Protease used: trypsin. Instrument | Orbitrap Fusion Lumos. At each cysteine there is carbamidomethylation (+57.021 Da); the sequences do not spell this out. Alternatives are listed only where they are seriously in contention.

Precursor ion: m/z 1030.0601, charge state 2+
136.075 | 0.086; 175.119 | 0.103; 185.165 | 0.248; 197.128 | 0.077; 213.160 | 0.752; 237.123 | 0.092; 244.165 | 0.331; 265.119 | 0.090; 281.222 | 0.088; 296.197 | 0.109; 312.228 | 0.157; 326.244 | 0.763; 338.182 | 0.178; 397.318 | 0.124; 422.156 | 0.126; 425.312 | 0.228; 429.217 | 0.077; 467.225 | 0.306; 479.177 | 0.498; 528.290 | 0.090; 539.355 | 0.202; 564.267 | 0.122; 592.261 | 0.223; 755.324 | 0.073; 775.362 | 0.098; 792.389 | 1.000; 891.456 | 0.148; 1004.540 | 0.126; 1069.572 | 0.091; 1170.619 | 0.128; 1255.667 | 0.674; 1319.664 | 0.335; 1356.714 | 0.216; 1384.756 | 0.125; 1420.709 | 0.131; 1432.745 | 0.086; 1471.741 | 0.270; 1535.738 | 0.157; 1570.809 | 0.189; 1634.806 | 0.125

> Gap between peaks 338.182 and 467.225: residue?
Gap: 129.043 | Match: glutamate (E) | Residue mass: 129.043

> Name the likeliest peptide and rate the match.
VLLVVDTPAM[+15.9949]LVPLDEYR (very high)

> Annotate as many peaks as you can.
ion	m/z
imm Y	136.075
y1	175.119
a2	185.165
int VP	197.128
b2	213.160
int LVV	312.228
b3	326.244
y2	338.182
a4	397.318
b4	425.312
int PAM[+15.9949]L	429.217
y3	467.225
y6-17	775.362
y6	792.389
y7	891.456
y8	1004.540
y11-64	1255.667
y11	1319.664
y12-64	1356.714
y12	1420.709
y13-64	1471.741
y13	1535.738
y14-64	1570.809
y14	1634.806